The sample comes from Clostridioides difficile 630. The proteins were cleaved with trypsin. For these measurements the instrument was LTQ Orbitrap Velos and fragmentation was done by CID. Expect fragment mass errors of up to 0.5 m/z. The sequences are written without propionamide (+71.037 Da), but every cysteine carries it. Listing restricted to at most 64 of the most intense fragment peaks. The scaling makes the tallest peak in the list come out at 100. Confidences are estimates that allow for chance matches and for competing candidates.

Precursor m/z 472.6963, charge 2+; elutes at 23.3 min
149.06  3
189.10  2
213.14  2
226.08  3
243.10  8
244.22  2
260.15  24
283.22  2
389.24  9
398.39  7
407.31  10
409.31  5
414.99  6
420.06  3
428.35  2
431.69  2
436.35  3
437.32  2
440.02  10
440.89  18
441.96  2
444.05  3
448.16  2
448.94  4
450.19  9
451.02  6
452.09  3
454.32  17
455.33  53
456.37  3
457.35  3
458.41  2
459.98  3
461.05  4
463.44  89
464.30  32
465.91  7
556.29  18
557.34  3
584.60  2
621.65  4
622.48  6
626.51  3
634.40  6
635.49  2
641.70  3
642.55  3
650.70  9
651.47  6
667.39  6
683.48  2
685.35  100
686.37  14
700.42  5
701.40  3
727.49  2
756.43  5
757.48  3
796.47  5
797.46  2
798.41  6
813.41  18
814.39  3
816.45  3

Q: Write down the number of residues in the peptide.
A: It contains 7 residues.

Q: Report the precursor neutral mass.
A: Subtract 1.00728 from the m/z and multiply the result by 2: 943.378 Da.

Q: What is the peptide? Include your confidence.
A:
1. MQEFM[Oxidation]DK (prob. 99%)

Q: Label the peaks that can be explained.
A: [(409.31, "y3+"), (556.29, "y4+"), (685.35, "y5+"), (813.41, "y6+"), (407.31, "y6++"), (260.15, "b2+"), (389.24, "b3+"), (798.41, "b6+"), (667.39, "y5-H2O+"), (243.10, "b2-NH3+"), (463.44, "precursor-H2O++"), (557.34, "y4+ M+1"), (686.37, "y5+ M+1"), (814.39, "y6+ M+1")]

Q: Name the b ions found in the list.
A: b2, b3 and b6.

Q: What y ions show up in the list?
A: y3, y4, y5 and y6.